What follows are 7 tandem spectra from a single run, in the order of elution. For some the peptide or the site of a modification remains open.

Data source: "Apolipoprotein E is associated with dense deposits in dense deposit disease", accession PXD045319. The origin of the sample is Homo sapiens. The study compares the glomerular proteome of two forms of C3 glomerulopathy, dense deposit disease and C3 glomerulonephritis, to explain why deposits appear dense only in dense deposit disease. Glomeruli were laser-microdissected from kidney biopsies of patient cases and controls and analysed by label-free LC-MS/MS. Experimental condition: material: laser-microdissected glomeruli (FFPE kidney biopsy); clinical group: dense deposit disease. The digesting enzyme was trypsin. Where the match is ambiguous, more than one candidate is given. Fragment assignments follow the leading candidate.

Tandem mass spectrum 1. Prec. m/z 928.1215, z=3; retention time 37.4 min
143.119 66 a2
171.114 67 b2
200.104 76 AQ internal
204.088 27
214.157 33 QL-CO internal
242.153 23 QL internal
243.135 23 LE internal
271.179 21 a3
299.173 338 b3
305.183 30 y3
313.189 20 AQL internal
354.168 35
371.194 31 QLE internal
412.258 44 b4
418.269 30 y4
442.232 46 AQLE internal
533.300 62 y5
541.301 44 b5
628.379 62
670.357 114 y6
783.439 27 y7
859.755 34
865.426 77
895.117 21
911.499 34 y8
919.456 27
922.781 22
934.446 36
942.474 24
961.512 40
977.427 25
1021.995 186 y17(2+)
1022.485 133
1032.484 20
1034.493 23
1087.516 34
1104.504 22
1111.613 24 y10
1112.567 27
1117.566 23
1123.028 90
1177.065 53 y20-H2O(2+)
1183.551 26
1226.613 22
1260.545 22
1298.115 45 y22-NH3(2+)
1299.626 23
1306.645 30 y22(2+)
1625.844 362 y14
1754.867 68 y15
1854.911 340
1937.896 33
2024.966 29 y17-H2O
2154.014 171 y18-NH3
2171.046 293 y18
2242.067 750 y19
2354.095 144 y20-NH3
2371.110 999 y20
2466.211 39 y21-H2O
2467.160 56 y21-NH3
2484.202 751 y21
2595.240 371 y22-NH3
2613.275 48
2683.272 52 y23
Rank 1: VAQLEAQC(cam)QEPC(cam)K(me)DTVQIHDITGK (confidence 0.75); VAQLEAQC(cam)QEPC(cam)KD(me)TVQIHDITGK (confidence 0.10)
The site of the modification is ambiguous.
Protein match: Fibrinogen gamma chain (FGG, P02679)
Precursor neutral mass: 2781.343 Da

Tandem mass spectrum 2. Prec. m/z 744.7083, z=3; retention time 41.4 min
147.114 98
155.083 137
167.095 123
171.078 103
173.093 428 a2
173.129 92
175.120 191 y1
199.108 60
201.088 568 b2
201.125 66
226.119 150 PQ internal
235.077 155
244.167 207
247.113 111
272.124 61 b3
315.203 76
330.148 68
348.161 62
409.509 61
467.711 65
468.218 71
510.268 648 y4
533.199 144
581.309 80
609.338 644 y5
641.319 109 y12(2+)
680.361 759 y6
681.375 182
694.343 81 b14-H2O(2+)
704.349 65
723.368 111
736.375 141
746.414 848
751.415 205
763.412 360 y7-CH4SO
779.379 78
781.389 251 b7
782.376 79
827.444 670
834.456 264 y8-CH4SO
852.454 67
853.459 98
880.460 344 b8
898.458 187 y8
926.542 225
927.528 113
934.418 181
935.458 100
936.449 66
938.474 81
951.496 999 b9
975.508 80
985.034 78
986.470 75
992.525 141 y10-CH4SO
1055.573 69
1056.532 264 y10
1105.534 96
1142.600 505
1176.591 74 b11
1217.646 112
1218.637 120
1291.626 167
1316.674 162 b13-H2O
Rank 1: AEATTLH(cam)VAPQGTAM(ox)AVSTFR (confidence 0.70); none of these (confidence 0.30)
Precursor neutral mass: 2231.103 Da

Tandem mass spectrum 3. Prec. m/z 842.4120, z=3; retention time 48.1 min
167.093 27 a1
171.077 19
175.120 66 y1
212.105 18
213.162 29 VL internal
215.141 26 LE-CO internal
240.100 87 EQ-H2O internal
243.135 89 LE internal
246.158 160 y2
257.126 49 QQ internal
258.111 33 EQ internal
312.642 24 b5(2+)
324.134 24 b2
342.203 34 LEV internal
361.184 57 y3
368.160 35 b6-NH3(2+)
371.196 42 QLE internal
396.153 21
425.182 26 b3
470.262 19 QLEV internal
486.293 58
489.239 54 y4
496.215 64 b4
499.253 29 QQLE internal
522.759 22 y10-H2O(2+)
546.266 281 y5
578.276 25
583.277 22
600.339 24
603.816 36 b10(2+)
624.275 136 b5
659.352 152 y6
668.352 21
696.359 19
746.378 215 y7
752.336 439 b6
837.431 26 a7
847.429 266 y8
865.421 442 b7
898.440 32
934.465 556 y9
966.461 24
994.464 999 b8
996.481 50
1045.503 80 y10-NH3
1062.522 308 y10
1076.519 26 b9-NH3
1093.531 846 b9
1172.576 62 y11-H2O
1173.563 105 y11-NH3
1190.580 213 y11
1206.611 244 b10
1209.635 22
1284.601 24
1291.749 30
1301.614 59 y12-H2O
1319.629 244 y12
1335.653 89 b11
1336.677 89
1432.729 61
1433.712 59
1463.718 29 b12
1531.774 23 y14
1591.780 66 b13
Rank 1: H(cam)ETAQQLEVLEQQSTSLGQDAR (confidence 0.40); (cam)-HETAQQLEVLEQQSTSLGQDAR (confidence 0.30); HE(cam)TAQQLEVLEQQSTSLGQDAR (confidence 0.05); none of these (confidence 0.25)
The site of the modification is ambiguous.
Precursor neutral mass: 2524.214 Da

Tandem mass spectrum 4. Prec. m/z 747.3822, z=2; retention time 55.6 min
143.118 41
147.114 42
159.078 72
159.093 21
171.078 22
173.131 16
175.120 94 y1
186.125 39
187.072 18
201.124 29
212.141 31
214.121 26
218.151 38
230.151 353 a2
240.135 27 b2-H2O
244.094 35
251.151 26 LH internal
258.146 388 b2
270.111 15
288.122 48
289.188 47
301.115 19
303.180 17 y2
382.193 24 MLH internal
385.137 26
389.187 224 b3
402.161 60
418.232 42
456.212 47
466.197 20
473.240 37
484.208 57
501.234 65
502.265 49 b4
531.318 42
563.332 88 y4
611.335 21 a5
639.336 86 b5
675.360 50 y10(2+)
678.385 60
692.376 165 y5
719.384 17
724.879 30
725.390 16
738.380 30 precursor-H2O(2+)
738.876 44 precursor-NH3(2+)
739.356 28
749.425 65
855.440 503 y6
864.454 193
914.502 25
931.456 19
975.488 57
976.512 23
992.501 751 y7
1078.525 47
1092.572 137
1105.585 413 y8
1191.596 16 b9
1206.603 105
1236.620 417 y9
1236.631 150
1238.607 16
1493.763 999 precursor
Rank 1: (cam)-SLMLHYEFLQR (confidence 0.80); none of these (confidence 0.20)
Precursor neutral mass: 1492.750 Da

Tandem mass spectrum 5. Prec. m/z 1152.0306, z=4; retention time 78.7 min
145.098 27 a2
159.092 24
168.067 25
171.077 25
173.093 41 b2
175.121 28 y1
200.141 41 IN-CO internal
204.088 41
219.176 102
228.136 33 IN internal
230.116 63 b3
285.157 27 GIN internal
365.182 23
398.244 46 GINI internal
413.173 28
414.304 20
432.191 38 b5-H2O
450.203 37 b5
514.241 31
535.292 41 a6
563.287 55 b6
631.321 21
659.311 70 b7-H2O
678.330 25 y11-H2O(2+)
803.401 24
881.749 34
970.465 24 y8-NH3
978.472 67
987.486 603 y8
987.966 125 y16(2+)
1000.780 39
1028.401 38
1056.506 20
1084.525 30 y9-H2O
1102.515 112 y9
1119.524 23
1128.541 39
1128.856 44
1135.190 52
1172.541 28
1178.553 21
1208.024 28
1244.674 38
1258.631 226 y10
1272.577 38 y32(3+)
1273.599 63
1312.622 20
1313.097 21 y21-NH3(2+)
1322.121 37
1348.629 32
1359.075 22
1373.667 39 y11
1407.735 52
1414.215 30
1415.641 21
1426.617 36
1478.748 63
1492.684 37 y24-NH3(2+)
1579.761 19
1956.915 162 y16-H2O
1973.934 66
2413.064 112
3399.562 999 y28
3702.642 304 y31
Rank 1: TAGYGINILGMDPLSTPFDNEFYNGLC(cam)N(deam)RDRDGNTLTYYR (confidence 0.35); TAGYGINILGMDPLSTPFDNEFYN(deam)GLC(cam)NRDRDGNTLTYYR (confidence 0.30); TAGYGINILGMDPLSTPFDNEFYNGLC(cam)NRDR(cit)DGNTLTYYR (confidence 0.05); none of these (confidence 0.30)
The site of the modification is ambiguous.
Precursor neutral mass: 4604.093 Da

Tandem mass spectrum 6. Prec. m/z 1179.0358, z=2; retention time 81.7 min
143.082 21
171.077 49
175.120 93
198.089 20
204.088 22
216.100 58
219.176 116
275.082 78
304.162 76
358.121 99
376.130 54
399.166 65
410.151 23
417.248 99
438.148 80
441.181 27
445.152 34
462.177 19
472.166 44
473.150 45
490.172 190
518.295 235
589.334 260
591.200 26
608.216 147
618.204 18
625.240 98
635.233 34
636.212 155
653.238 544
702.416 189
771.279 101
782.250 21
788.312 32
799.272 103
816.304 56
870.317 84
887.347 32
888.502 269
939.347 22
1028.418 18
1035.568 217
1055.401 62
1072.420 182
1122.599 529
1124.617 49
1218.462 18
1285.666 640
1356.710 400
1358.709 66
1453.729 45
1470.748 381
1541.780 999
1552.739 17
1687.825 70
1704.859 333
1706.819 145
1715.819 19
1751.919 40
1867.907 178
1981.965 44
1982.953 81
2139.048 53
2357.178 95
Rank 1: no confident match
Precursor neutral mass: 2356.057 Da

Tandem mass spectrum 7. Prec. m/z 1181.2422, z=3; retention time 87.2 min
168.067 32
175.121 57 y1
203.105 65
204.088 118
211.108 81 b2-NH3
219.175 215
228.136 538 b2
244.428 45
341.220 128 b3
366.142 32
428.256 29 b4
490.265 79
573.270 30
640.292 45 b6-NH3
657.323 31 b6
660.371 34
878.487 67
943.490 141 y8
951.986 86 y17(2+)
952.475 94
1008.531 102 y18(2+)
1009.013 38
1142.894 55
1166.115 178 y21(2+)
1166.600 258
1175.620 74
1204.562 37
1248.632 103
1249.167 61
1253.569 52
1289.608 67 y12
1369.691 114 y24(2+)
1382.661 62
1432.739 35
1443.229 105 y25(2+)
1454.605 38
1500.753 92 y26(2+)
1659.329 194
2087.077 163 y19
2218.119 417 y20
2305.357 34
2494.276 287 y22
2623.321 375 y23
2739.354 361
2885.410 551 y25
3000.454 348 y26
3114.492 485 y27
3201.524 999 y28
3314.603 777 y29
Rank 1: VQLSNDFDEYIMAIEQTIK(me)SGSDEVQVGQQR (confidence 0.70); VQLSNDFDEYIMAIE(me)QTIKSGSDEVQVGQQR (confidence 0.15)
The site of the modification is ambiguous.
Protein match: Complement C3 (C3, P01024)
Precursor neutral mass: 3540.705 Da